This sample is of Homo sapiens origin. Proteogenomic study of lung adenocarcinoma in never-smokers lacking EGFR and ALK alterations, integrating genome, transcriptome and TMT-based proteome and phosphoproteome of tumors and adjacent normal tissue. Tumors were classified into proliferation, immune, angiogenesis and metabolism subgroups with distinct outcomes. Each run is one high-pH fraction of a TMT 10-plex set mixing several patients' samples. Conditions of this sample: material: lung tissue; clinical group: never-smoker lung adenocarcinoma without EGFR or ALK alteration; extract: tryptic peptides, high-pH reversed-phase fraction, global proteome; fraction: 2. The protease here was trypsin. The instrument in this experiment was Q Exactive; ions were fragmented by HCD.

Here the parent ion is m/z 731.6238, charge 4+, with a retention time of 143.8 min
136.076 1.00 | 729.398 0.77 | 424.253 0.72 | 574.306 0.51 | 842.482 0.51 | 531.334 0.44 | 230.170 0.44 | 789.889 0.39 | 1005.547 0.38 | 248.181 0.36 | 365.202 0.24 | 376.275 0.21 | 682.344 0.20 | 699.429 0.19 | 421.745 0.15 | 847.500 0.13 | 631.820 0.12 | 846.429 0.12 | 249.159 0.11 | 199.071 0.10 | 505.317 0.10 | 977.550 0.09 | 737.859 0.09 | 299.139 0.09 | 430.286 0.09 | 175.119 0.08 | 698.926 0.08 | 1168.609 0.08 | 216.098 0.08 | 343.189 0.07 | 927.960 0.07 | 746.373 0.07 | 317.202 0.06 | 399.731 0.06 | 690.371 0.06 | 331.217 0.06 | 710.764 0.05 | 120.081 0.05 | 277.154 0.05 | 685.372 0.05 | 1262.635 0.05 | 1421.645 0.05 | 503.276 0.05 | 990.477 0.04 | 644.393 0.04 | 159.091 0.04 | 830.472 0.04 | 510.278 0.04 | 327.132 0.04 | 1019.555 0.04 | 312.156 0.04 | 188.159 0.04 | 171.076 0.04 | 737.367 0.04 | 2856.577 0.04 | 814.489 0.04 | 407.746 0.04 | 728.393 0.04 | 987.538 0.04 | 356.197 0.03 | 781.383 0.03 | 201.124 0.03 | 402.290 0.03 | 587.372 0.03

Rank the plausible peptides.
(+229.16)-SIM(+15.99)TDLYYLSQTDGAGDWREK(+229.16), high

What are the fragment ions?
Imm-Y 136.076; b_5-CH4SO 729.398; y_4^2 424.253; y_8^2 574.306; b_6-CH4SO 842.482; cleaved tag 230.170; y_12^2 789.889; b_7-CH4SO 1005.547; y_1 376.275; y_10^2 682.344; y_4 847.500; y_9^2 631.820; y_13^2 846.429; int(LY-CO) 249.159; y_2 505.317; y_11-NH3^2 737.859; int(YY-CO) 299.139; b_2 430.286; b_8-CH4SO 1168.609; int(SQ) 216.098; int(WR) 343.189; y_14^2 927.960; y_11^2 746.373; b_1 317.202; y_3^2 331.217; int(LY) 277.154; y_9 1262.635; y_3-NH3 644.393; Imm-W 159.091; y_4-NH3 830.472; y_6^2 510.278; int(YY) 327.132; y_6 1019.555; y_11-H2O^2 737.367; y_12-NH3^2 781.383; int(LS) 201.124; a_2 402.290

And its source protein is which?
Alpha-(1,6)-fucosyltransferase (FUT8, Q9BYC5), residues 162 to 182.

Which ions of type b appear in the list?
b1 and b2.